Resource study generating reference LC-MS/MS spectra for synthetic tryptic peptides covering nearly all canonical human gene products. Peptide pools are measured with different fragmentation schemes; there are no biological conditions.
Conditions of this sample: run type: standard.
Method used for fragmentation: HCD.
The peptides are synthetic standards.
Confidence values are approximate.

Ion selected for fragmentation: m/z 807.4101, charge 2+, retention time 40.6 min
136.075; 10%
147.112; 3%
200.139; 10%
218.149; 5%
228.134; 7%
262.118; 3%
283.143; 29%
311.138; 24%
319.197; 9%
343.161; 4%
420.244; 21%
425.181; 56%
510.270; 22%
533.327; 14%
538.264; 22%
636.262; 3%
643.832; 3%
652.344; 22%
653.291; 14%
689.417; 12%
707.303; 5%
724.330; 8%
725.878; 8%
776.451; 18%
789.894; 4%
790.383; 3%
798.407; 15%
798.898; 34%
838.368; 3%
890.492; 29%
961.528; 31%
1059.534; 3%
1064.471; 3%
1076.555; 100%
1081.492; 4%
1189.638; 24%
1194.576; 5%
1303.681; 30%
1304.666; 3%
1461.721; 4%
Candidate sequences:
* YFNIDANSGVITTAK 99%
Elemental formula: C72H112N18O24 | Calculated mass: 1612.8097 Da | Error: -2.5 ppm | Share of listed intensity explained: 98% | Bond coverage: 13 of 14 | Neutral mass: 1612.806 Da | Stretches of unproven order: G9-V10
Identified fragments:
147.11,y1
218.15,y2
319.20,y3
420.24,y4
533.33,y5
689.42,y7
776.45,y8
890.49,y9
961.53,y10
1076.56,y11
1189.64,y12
1303.68,y13
652.34,y13^2
725.88,y14^2
311.14,b2
425.18,b3
538.26,b4
653.29,b5
724.33,b6
838.37,b7
1081.49,b10
1194.58,b11
200.14,y2-H2O
1059.53,y11-NH3
643.83,y13-NH3^2
636.26,b5-NH3
707.30,b6-NH3
1064.47,b10-NH3
283.14,a2
510.27,a4
798.41,p-H2O^2
798.90,p-NH3^2
228.13,int NI
262.12,int FN
343.16,int NID
136.08,imm Y